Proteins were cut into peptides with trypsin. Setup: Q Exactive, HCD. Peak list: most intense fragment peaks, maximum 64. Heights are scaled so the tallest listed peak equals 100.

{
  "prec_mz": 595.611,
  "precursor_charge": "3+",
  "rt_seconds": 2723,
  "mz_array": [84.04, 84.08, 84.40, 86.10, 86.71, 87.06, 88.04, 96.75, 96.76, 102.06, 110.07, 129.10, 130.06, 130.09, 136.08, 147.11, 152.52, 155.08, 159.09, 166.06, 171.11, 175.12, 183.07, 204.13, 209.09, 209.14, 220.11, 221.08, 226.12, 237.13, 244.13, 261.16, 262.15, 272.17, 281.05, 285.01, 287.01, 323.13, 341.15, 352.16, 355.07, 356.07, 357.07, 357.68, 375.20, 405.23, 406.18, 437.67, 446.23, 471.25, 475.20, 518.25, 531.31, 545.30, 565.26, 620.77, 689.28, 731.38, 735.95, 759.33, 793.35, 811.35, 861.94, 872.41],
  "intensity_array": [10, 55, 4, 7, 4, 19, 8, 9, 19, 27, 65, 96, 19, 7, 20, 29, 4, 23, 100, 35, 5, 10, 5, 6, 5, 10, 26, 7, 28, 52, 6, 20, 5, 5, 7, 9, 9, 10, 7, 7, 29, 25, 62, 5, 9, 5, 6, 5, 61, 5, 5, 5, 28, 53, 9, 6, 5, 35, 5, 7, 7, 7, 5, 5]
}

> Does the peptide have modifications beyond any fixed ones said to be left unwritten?
Nope.

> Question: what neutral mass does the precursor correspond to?
1783.811 Da; that is (m/z − 1.00728) times 3.

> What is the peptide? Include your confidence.
VHDKESDNEWVANNK
Match confidence: 99%
Other possibilities: none found

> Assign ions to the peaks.
159.09 is imm W | 129.10 is y(1)-H2O | 110.07 is imm H | 446.23 is y(4) | 84.08 is imm K-NH3 | 545.30 is y(5) | 237.13 is b(2) | 731.38 is y(6) | 147.11 is y(1) | 102.06 is imm E | 261.16 is y(2) | 87.06 is imm N | 209.14 is a(2) | 84.04 is imm E-H2O | 375.20 is y(3) | 88.04 is imm D | 352.16 is b(3) | 793.35 is b(7)-H2O | 811.35 is b(7) | 130.09 is y(1)-NH3 | 406.18 is b(7)++ | 244.13 is y(2)-NH3 | 620.77 is b(10)++ | 171.11 is int(VA) | 357.68 is y(6)-NH3++

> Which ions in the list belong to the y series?
y1, y2, y3, y4, y5 and y6.

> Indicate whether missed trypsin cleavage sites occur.
Number missed: 1, directly after K4.

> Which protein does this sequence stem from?
RIB43A-like with coiled-coils protein 2 (TRIADDRAFT_56369, B3RXY1, Trichoplax adhaerens), residues 300 to 314.

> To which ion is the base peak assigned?
mz=159.09; ion=imm W; description=the immonium ion of tryptophan